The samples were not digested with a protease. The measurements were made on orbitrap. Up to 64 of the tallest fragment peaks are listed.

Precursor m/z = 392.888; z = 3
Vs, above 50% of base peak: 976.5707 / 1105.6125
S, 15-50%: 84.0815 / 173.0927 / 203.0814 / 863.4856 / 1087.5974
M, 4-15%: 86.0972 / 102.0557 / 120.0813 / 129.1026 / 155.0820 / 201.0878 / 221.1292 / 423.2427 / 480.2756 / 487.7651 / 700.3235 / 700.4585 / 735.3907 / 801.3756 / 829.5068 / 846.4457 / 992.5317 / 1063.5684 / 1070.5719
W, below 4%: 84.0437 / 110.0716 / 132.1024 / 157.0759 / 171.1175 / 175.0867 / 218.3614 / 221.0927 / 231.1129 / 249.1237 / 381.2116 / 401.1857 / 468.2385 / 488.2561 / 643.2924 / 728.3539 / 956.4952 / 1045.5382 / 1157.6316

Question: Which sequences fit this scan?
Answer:
  AEFERQRKI, secure, 99%

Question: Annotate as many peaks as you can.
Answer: 132.1024 [y1], 700.4585 [y5], 829.5068 [y6], 976.5707 [y7], 1105.6125 [y8], 201.0878 [b2], 480.2756 [y7-NH3^2+], 1087.5974 [y8-H2O], 173.0927 [a2], 84.0437 [immonium E-H2O], 84.0815 [immonium K-NH3], 86.0972 [immonium L/I], 102.0557 [immonium E], 120.0813 [immonium F]

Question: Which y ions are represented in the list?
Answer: y1, y5, y6, y7 and y8.

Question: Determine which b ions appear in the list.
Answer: b2.